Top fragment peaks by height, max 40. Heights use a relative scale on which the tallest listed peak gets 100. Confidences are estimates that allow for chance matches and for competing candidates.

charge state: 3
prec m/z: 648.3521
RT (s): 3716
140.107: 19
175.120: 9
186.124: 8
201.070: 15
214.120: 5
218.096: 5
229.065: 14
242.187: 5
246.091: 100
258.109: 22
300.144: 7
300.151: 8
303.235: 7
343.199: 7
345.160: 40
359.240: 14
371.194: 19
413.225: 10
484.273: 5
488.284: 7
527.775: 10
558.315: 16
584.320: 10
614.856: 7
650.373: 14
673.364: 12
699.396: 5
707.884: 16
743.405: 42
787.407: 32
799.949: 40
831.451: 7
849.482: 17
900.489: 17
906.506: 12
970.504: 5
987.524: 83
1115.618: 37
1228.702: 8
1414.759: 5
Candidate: MNVLADALKSINNAEK(prop)R
Confidence: 0.85
Formula: C82H143N25O27S
Mass error: +2.0 ppm
Share of listed intensity explained: 85%
Cleavages seen: 15 of 16
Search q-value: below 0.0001
Protein's organism: Homo sapiens
Order taken from the database: N13-A14
Fragment matches: 175.120: y1, 186.124: NV-CO internal, 214.120: NV internal, 218.096: a2, 229.065: b2-NH3, 242.187: LK internal, 246.091: b2, 258.109: ADA internal, 345.160: b3, 359.240: y2, 371.194: LADA internal, 488.284: y3, 558.315: y9++, 614.856: y10++, 650.373: y11++, 673.364: y5, 707.884: y12++, 743.405: y13++, 787.407: y6, 799.949: y14++, 849.482: y15++, 900.489: y7, 906.506: y16++, 970.504: y8-NH3, 987.524: y8, 1115.618: y9, 1228.702: y10, 1414.759: y12

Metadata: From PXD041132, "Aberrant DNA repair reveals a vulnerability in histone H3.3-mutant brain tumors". Source species: Homo sapiens. Sample conditions: strain: U2OS; material: cells (histone gel bands from total extract). Enzyme: trypsin. Fragmentation by HCD; spectra measured on Q Exactive HF.